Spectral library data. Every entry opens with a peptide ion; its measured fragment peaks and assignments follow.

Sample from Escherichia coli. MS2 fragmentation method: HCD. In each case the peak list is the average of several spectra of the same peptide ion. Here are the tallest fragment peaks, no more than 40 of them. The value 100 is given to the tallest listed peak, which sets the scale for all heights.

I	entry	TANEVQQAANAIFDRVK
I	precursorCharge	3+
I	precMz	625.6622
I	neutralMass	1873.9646
n,Ion m/z,norm. int.,Ion
1,145.097,100,a2
2,173.091,42,b2
3,129.102,41,y1-18
4,664.378,39,y5
5,962.534,29,y8
6,101.071,26,imm(Q)
7,244.092,25,internal NE
8,110.071,23,
9,416.180,23,b4
10,1033.563,21,y9
11,120.080,21,imm(F)
12,1104.604,18,y10
13,777.461,17,y6
14,848.499,17,y7
15,201.124,15,
16,136.075,15,
17,143.118,14,
18,106.985,13,
19,579.442,13,
20,665.318,13,
21,397.176,12,
22,1218.654,12,
23,745.632,11,
24,333.915,11,
25,674.464,11,
26,256.985,11,
27,206.816,10,
28,157.131,10,
29,181.761,10,
30,1214.894,10,
31,106.393,10,
32,105.599,10,
33,363.379,10,
34,271.234,9,
35,1240.679,9,
//
ID confidence: firm

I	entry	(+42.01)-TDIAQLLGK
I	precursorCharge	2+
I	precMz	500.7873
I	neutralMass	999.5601
n,Ion m/z,norm. int.,Ion
1,86.097,100,imm(L/I)
2,629.398,41,y6
3,120.081,32,
4,201.123,32,internal DI-28
5,233.165,27,
6,204.134,26,y2
7,241.082,20,b2-18
8,70.066,18,
9,313.187,17,internal IAQ
10,72.081,16,
11,317.218,16,y3
12,74.061,14,imm(T)
13,129.102,14,y1-18
14,187.144,14,
15,240.134,13,
16,157.134,12,internal IA-28
17,200.103,11,internal AQ
18,372.176,11,b3
19,430.302,10,y4
20,88.040,10,imm(D)
21,147.113,9,y1
22,197.128,8,
23,144.066,8,b1
24,126.055,8,
25,344.181,8,a3
26,185.128,7,internal IA
27,116.071,7,a1
28,443.213,7,b4
29,558.362,7,y5
30,169.133,7,
31,215.139,6,
32,229.118,6,internal DI
33,742.483,6,y7
34,84.081,6,imm(K-17)
35,175.119,6,
36,199.108,5,
37,130.086,5,y1-17
38,186.124,4,y2-18
39,143.118,4,
40,183.113,4,
//
ID confidence: firm

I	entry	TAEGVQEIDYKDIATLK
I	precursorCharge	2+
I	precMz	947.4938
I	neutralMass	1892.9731
n,Ion m/z,norm. int.,Ion
1,572.255,100,
2,344.145,80,
3,671.324,70,
4,492.248,58,
5,377.221,51,
6,457.228,36,
7,718.417,36,
8,558.240,34,
9,605.337,34,
10,105.383,33,
11,278.153,31,
12,147.113,22,y1
13,129.102,20,y1-18
14,643.328,19,
15,606.350,17,
16,173.092,16,b2
17,359.156,15,b4
18,1066.572,15,y9
19,342.201,14,
20,833.441,14,
21,1179.661,13,y10
22,316.150,12,
23,1436.765,12,y12
24,1308.700,11,y11
25,430.235,11,a5
26,930.471,10,
27,554.243,10,
28,105.281,10,
29,951.551,10,y8
30,802.359,9,
31,689.278,9,
32,237.106,9,
33,796.928,9,y14(2+)
34,458.226,9,b5
35,653.311,8,
36,540.228,8,
37,445.156,8,
38,548.313,8,
39,1419.731,8,y12-17
40,931.436,8,
//
ID confidence: firm

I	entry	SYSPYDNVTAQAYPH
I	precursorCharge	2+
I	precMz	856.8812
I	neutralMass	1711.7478
n,Ion m/z,norm. int.,Ion
1,253.130,100,y2
2,223.108,49,a2
3,235.119,46,y2-18
4,156.077,42,y1
5,136.076,33,imm(Y)
6,251.102,28,b2
7,787.373,28,y7
8,848.402,27,
9,233.128,22,
10,376.151,21,internal PYD
11,587.335,20,
12,500.234,17,
13,992.447,16,
14,847.907,15,
15,1178.509,15,
16,1115.512,15,y10
17,244.165,15,
18,201.087,15,
19,589.264,14,internal PYDNV
20,1169.663,14,
21,1103.533,13,
22,1107.470,13,
23,686.325,13,y6
24,463.290,12,
25,943.497,11,
26,129.103,11,
27,490.193,11,internal PYDN
28,688.316,10,y12(2+)
29,1398.601,10,
30,175.119,10,
31,416.194,10,y3
32,338.135,10,b3
33,296.160,9,
34,806.336,9,
35,1327.618,9,
36,487.231,9,y4
37,561.270,9,
38,1278.585,8,y11
39,463.182,8,internal SPYD
40,283.141,8,
//
ID confidence: firm